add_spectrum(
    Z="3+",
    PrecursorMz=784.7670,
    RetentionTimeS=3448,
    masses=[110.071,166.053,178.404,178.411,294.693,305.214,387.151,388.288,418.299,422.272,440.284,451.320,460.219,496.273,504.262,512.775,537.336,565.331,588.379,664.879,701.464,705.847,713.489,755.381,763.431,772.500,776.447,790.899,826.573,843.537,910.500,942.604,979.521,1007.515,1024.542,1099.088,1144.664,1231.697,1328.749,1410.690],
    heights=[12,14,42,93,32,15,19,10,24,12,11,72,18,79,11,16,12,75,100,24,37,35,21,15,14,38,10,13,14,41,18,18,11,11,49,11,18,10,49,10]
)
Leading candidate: (tmtpro)-PYPTFNPSSDVAALHK(tmtpro)
Conf.: near certain
Other possibilities: nothing close
PTMs: a TMTpro tag on the N-terminus and a TMTpro tag on K16
Calculated monoisotopic mass: 2351.2771 Da
Explained intensity: 62%
Cleavages seen: 12 of 15
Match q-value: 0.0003
Peptide ends: one end was not made by the enzyme
Stretches of unproven order: P1-Y2, P3-T4, S9-D10
Fragment annotation: y1 451.320, y2 588.379, y2++ 294.693, y3 701.464, y4 772.500, y5 843.537, y5++ 422.272, y6 942.604, y8 1144.664, y9 1231.697, y10 1328.749, y10++ 664.879, b2 565.331, b4 763.431, b5 910.500, b6 1024.542, b10 1410.690, b6-NH3 1007.515, a2 537.336, int PSSD 387.151, int PTFN 460.219, H immonium 110.071, intact tag 305.214

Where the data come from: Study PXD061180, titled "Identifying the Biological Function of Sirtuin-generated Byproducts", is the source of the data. The biological material was derived from Homo sapiens. Conditions of this sample: strain: HCT116; material: cell lysate; extract: soluble fraction after 48-58 °C heat gradient; multiplexed treatments: water control, O-acetyl-ADP-ribose, ADP-ribose, nicotinamide, NAD, AMP (1 mM each). The digesting enzyme was trypsin. The instrument in this experiment was Orbitrap Fusion Lumos; ions were fragmented by HCD.